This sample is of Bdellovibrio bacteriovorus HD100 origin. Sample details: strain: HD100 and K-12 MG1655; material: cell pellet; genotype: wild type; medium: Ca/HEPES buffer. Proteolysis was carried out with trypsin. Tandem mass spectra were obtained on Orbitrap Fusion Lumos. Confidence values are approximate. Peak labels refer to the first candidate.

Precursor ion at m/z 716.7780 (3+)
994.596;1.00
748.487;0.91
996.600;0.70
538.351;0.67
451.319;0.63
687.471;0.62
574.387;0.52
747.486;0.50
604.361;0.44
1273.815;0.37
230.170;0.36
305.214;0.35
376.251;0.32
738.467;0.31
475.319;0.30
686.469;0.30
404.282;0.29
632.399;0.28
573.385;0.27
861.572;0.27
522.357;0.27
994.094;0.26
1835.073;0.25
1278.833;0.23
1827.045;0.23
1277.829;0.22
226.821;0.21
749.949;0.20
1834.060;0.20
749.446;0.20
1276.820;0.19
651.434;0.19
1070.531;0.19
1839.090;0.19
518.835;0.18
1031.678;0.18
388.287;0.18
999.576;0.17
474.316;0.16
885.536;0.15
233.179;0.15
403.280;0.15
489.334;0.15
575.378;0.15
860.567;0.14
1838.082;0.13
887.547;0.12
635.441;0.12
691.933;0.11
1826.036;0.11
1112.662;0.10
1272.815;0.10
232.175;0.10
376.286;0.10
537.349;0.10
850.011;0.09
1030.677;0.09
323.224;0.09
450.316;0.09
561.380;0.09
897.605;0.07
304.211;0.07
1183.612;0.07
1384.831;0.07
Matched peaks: 451.319 (y1 +K[TMTpro]), 538.351 (y2 +S), 651.434 (y3 +I), 738.467 (y4 +S), 885.536 (y5 +F), 999.576 (y6 +N), 1112.662 (y7 +L), 376.251 (b1 +[TMTpro]-A), 489.334 (b2 +I), 604.361 (b3 +D), 518.835 (b4++ +K[TMTpro]), 575.378 (b5++ +L), 632.399 (b6++ +N), 749.446 (b8++ +FS), 305.214 (whole tag), 749.949 (b8++ iso1)
Putative IDs:
* [TMTpro]-AIDK[TMTpro]LNFSISK[TMTpro] 99%
Modified residues: a TMTpro tag on the N-terminus, a TMTpro tag on K4 and a TMTpro tag on K11; Chemical formula: C80[13C]21H169N17[15N]6O26; Error: -0.7 ppm; Explained intensity: 28%; Measured neutral mass: 2147.312 Da